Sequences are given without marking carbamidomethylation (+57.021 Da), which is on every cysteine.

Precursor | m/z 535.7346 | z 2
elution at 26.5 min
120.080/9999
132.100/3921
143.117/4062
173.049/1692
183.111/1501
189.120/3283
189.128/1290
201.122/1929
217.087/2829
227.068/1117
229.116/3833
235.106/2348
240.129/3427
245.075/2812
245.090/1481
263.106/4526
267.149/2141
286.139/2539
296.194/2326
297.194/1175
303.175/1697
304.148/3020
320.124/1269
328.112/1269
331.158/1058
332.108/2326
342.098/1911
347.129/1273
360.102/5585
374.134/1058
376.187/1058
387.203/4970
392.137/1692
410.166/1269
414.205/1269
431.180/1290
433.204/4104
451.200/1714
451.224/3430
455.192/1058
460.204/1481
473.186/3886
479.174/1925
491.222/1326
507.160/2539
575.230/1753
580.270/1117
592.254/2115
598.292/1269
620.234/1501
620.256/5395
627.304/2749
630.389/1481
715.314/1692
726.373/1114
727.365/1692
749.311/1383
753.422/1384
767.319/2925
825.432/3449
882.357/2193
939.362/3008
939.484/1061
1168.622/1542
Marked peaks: imm. F at 120.08 | int(DED) at 360.10 | b5 at 620.26 | y4-H2O at 433.20 | y1 at 132.10 | b4 at 473.19 | b2 at 229.12 | y4 at 451.22 | y2 at 189.12 | y3 at 304.15 | b8 at 939.36 | b6 at 767.32 | y3-H2O at 286.14 | int(DEDF) at 507.16 | b7 at 882.36 | a5 at 592.25 | a2 at 201.12 | int(EDF) at 392.14 | b6-H2O at 749.31 | int(FDG) at 320.12 | int(DFF) at 410.17 | y5 at 598.29 | y5-H2O at 580.27 | int(EDF-H2O) at 374.13
Top candidate: LDEDFFDGL
ID confidence: 0.99
Molecular formula: C49H67N9O18
Matched intensity: 48%
Cleavages seen: 6 of 8
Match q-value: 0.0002
Neutral mass: 1069.455 Da

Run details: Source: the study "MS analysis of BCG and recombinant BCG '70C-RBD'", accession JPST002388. The study checks expression of a recombinant fusion protein (MPB70 C-terminal region with the SARS-CoV-2 spike receptor-binding domain) in Mycobacterium bovis BCG. Culture filtrate and cell lysate of parental BCG and recombinant BCG 70C-RBD were separated by SDS-PAGE, and bands near 40 and 60 kDa were analysed by LC-MS/MS. Experimental condition: organism: Mycobacterium bovis BCG; medium: Sauton medium; extract: SDS-PAGE gel band, in-gel trypsin digest. Digestion: trypsin. For these measurements the instrument was TripleTOF 5600.